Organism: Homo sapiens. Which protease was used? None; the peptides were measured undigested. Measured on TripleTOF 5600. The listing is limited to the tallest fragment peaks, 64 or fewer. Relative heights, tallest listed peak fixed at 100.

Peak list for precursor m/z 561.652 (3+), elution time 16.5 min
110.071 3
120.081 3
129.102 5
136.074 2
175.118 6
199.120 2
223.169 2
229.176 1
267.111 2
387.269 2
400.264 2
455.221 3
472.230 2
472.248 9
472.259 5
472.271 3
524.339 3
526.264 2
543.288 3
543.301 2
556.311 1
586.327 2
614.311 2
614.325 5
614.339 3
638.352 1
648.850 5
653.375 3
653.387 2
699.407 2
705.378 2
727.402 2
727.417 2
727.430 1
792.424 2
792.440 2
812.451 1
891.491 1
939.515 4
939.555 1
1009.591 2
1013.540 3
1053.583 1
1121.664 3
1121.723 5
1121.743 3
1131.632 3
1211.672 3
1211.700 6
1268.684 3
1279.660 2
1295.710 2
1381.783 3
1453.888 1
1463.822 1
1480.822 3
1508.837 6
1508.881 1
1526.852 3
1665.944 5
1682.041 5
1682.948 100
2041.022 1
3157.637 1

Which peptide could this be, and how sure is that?
- RSIDAALFREHLVR (prob. 99%)

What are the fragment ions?
- 1682.948: prec
- 472.248: b4
- 1508.837: b13
- 1211.700: y10
- 175.118: y1
- 614.325: b6
- 648.850: b11^2+
- 939.515: y7-NH3
- 653.375: y5
- 120.081: immonium F
- 1526.852: y13
- 1480.822: a13
- 543.288: b5
- 455.221: b4-NH3
- 110.071: immonium H
- 524.339: y4
- 1013.540: b9-NH3
- 699.407: a7
- 586.327: a6
- 705.378: b12^2+
- 526.264: b5-NH3
- 727.417: b7
- 1279.660: b11-NH3
- 792.440: y6-NH3
- 387.269: y3

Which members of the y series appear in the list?
y1, y3, y4, y5, y10 and y13.

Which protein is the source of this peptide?
Proline-rich transmembrane protein 3 (PRRT3, Q5FWE3), residues 814 to 827.

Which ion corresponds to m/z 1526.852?
The ion observed at m/z 1526.852 is y13. It represents the last 13 residues (SIDAALFREHLVR), charge 1+.

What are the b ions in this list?
b4, b5, b6, b7, b11, b12 and b13.